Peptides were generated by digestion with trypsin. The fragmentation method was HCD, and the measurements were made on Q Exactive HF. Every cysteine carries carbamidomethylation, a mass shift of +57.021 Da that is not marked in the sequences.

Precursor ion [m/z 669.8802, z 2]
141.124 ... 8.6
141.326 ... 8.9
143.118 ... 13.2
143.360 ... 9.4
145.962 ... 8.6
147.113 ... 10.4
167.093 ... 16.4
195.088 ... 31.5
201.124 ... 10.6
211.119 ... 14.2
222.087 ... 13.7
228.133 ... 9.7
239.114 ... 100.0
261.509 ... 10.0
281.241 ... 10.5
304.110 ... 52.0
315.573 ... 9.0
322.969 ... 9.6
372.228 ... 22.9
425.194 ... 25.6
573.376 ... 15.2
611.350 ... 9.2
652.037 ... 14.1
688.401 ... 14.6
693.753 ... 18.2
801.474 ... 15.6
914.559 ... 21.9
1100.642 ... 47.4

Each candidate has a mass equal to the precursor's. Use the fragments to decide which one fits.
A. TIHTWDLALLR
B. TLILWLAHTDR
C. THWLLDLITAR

(C)
b and y ions matched: 0 for A, 0 for B and 7 for C.

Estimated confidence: 99%
Peak assignments:
m/z 211.119: a2
m/z 239.114: b2
m/z 425.194: b3
m/z 573.376: y5
m/z 688.401: y6
m/z 801.474: y7
m/z 914.559: y8
m/z 1100.642: y9